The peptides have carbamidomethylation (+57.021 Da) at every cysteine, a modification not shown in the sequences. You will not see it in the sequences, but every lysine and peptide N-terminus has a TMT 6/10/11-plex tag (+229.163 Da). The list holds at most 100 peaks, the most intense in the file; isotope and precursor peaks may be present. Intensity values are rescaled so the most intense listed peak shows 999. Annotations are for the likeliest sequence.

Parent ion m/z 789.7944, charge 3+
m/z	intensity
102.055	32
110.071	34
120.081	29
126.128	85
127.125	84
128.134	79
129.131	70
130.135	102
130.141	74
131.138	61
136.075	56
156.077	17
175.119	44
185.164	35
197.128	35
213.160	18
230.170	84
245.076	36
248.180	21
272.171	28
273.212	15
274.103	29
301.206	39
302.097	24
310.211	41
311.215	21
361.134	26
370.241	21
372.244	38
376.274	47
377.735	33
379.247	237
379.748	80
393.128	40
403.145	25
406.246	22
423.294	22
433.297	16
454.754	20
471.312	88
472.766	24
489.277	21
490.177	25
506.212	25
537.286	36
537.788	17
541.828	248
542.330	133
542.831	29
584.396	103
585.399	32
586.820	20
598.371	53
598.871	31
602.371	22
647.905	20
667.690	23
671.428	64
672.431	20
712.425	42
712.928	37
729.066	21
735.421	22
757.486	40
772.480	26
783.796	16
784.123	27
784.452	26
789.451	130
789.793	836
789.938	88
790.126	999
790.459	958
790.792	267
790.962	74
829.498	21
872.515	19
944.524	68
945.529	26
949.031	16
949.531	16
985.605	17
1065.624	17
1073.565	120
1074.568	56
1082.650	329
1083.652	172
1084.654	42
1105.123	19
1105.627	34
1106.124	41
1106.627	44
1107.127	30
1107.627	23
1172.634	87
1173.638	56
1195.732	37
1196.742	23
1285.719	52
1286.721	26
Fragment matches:
102.06: imm E
126.13: reporter
127.13: reporter
128.13: reporter
129.13: reporter
130.14: reporter
130.14: reporter
131.14: reporter
175.12: y1
185.16: internal-VL-CO
213.16: internal-VL
230.17: tag ion
245.08: internal-DE
272.17: y2
273.21: a1
274.10: internal-TGD
301.21: b1
302.10: internal-GDE
310.21: internal-VIP
361.13: internal-STGD
372.24: b2
379.25: y4^2
379.75: y4^2 M+1
403.15: internal-TGDE
423.29: internal-VIPI
471.31: b3
541.83: y7^2
542.33: y7^2 M+1
542.83: y7^2 M+2
584.40: b4
585.40: b4 M+1
598.37: y8^2
598.87: y8^2 M+1
647.91: y9^2
671.43: b5
672.43: b5 M+1
712.43: y10^2
712.93: y10^2 M+1
757.49: y4
772.48: b6
784.12: p-NH3^3
784.45: p-NH3^3 M+1
789.79: p^3
790.13: p^3 M+1
790.46: p^3 M+2
790.79: p^3 M+3
829.50: b7
872.52: y5
944.52: b8
945.53: b8 M+1
949.03: y15^2
949.53: y15^2 M+1
985.61: y6
1065.62: y7-NH3
1073.57: b9
1074.57: b9 M+1
1082.65: y7
1083.65: y7 M+1
1084.65: y7 M+2
1172.63: b10
1173.64: b10 M+1
1195.73: y8
1196.74: y8 M+1
1285.72: b11
1286.72: b11 M+1
Call: AAVLSTGDEVIPIDQKPR (near certain)
Mods: only the fixed ones
Elemental formula: C99[13C]8H181N25[15N]2O32
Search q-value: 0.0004
Residues whose order the peaks leave open: Q15-K16

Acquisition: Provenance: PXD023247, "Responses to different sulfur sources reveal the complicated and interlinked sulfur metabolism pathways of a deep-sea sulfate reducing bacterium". organism=Oceanidesulfovibrio marinus. enzyme=trypsin. Acquisition: HCD on Q Exactive Plus.